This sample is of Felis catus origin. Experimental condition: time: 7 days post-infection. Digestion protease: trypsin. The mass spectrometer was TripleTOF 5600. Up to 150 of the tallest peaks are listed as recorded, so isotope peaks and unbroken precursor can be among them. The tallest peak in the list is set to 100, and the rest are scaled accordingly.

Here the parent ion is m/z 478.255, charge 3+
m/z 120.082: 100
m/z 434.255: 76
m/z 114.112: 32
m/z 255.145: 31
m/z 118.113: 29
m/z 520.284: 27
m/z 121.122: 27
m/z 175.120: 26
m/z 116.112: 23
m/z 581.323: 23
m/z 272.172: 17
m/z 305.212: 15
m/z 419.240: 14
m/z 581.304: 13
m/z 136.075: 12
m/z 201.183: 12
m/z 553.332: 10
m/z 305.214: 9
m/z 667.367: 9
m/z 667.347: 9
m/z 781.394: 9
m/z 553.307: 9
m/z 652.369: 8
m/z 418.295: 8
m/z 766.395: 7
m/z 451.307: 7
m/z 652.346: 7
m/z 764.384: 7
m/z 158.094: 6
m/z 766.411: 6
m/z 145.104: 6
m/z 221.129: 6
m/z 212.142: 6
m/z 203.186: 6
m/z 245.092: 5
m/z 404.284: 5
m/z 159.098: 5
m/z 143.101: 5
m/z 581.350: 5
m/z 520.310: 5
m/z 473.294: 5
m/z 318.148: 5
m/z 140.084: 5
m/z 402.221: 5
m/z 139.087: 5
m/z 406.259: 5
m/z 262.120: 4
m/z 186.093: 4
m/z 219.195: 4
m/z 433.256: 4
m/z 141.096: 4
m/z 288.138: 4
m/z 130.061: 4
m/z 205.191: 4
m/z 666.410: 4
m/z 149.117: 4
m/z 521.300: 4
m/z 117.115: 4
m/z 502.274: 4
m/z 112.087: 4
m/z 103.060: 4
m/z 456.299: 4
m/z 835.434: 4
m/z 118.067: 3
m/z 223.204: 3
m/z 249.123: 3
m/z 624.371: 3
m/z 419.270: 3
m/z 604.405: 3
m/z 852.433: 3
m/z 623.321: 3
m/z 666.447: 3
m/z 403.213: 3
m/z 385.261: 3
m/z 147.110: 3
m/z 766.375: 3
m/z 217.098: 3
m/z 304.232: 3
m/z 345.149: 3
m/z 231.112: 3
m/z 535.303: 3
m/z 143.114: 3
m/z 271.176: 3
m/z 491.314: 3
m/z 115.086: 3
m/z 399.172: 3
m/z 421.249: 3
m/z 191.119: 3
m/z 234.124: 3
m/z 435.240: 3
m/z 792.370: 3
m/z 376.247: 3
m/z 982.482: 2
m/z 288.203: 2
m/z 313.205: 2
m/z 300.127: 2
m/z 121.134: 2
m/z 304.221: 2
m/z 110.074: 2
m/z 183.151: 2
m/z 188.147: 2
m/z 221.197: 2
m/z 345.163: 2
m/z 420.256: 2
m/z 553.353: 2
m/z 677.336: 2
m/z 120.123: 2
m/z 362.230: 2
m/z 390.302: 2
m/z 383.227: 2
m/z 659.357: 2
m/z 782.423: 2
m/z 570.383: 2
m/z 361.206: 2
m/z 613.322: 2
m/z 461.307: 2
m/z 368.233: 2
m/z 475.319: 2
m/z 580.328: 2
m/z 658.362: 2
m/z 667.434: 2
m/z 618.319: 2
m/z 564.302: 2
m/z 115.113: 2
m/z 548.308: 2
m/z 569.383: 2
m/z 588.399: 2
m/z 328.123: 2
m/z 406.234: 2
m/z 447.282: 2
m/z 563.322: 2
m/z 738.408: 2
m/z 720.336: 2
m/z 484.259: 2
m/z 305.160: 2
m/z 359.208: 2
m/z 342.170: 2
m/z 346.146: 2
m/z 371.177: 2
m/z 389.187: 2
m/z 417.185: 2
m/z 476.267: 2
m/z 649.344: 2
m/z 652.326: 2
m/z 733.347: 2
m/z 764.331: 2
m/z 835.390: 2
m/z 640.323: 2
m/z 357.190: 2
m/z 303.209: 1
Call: (+304.21)-EFANFTFPR
Confidence: very high
Lower-ranked matches: none close
PTMs: an iTRAQ 8-plex tag on the N-terminus
Calculated mass: 1431.7454 Da
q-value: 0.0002
Protein: Sorting nexin 27 (SNX27, A0ABI7Z9V8)
Protein positions: 269-277
Species: Felis catus
Fragment ions:
112.087 imm. R-NH3
114.112 reporter
115.113 reporter
116.112 reporter
117.115 reporter
118.113 reporter
120.123 reporter
121.122 reporter
158.094 y1-NH3
175.120 y1
221.129 int FT-CO
231.112 int FT-H2O
234.124 int NF-CO
249.123 int FT
255.145 y2-NH3
262.120 int NF
272.172 y2
305.212 tag ion
402.221 y3-NH3
406.259 a1
419.240 y3
434.255 b1
502.274 y4-H2O
520.284 y4
553.332 a2
563.322 b2-H2O
581.323 b2
624.371 a3
649.344 y5-H2O
652.369 b3
667.347 y5
738.408 a4
764.384 y6-NH3
766.411 b4
781.394 y6
852.433 y7
982.482 y8-NH3